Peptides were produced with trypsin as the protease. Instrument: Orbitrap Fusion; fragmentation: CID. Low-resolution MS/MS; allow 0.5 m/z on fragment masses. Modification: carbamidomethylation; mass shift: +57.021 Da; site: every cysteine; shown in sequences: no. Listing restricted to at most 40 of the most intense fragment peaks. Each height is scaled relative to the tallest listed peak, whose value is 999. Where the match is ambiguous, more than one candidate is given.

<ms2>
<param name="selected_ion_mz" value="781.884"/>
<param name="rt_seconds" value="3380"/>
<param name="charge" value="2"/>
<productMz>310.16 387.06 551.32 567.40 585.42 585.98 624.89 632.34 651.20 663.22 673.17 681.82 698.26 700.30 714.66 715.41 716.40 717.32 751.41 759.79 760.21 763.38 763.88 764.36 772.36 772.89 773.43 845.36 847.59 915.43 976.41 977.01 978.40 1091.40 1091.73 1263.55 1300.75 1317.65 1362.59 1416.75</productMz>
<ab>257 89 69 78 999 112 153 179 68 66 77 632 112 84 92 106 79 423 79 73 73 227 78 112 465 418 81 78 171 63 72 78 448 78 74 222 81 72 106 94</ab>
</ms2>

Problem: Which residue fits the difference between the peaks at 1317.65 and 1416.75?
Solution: Observed 99.10, residue mass 99.07, matched to valine (V).

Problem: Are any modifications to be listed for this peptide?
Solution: No.

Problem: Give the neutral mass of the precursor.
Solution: 1561.753 Da; that is (m/z − 1.00728) times 2.

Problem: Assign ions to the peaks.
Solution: y5-18 (567.40), y5 (585.42), y11^2 (632.34), y12^2 (681.82), b7-18 (698.26), y6 (700.30), precursor-18^2 (772.89), b8-18 (845.36), y7 (847.59), y8 (976.41), b9 (978.40), y9 (1091.40), y11 (1263.55), b12-17 (1300.75), b12 (1317.65), y12 (1362.59), b13 (1416.75)

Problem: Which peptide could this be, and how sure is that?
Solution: {"TVVGDDEFDPNKVK": "99%"}

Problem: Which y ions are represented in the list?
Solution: y5, y6, y7, y8, y9, y11 and y12.

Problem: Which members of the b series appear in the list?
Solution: b9, b12 and b13.

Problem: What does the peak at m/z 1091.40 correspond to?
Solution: The peak at m/z 1091.40 is the ion y9, which here means the last 9 residues (DEFDPNKVK), charge 1+.

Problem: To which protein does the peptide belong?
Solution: Uncharacterized protein (AB1Y20_021734, A0AB34JN27), residues 775 to 788.